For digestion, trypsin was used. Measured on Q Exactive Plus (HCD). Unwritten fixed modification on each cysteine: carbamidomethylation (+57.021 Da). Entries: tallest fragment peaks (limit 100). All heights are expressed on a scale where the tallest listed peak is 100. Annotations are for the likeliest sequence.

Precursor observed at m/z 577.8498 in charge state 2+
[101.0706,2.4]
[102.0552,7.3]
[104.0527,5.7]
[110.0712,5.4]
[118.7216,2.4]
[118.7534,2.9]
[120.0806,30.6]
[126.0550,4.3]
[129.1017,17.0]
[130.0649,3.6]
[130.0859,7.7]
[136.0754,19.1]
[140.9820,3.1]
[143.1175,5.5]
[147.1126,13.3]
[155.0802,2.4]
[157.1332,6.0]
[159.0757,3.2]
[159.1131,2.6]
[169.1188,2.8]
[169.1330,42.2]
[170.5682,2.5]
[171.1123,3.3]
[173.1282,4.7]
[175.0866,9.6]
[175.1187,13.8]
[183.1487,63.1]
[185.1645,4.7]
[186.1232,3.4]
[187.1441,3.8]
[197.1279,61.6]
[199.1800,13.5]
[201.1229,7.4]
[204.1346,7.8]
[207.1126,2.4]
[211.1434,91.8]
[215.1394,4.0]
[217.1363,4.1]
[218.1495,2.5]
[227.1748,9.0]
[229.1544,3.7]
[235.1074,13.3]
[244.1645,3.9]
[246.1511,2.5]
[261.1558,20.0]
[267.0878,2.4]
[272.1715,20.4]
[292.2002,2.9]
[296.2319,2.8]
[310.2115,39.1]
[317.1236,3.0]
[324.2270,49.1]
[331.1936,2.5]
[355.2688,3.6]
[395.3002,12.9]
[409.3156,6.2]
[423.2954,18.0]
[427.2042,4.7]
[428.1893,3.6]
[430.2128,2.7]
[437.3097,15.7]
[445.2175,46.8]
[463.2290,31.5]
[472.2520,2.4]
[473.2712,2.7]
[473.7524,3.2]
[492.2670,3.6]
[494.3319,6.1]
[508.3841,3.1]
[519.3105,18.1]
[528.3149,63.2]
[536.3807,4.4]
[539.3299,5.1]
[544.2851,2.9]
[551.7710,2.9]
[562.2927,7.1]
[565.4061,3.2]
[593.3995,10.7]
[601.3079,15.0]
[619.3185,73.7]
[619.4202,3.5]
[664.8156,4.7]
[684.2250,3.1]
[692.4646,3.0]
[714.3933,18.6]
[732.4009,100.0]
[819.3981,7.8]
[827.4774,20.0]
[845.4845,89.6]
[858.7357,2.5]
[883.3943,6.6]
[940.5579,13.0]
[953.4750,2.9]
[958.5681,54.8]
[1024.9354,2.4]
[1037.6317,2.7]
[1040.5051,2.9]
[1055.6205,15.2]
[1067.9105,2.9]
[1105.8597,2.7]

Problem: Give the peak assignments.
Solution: 147.1126 -> y1 +K, 204.1346 -> y2 +G, 261.1558 -> y3 +G, 463.2290 -> y4 +W(+15.99), 562.2927 -> y5 +V, 619.3185 -> y6 +G, 732.4009 -> y7 +L, 845.4845 -> y8 +I, 958.5681 -> y9 +L, 1055.6205 -> y10 +P, 528.3149 -> y10(2+), 197.1279 -> b2 +VP, 310.2115 -> b3 +L, 423.2954 -> b4 +I, 536.3807 -> b5 +L, 593.3995 -> b6 +G, 692.4646 -> b7 +V, 129.1017 -> y1-18, 130.0859 -> y1-17, 186.1232 -> y2-18, 445.2175 -> y4-18, 292.2002 -> b3-18, 169.1330 -> a2, 395.3002 -> a4, 508.3841 -> a5, 565.4061 -> a6, 143.1175 -> int LG-28, 171.1123 -> int LG, 183.1487 -> int PL-28, 199.1800 -> int LI-28, 211.1434 -> int PL, 227.1748 -> int LI, 317.1236 -> int W(+15.99)GG, 324.2270 -> int PLI, 437.3097 -> int PLIL, 472.2520 -> int LGVW(+15.99), 494.3319 -> int PLILG

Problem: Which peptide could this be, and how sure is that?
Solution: VPLILGVW(+15.99)GGK
How sure: 0.90

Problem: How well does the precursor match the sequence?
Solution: Referenced to the computed m/z of 577.8502, the error is -0.8 ppm.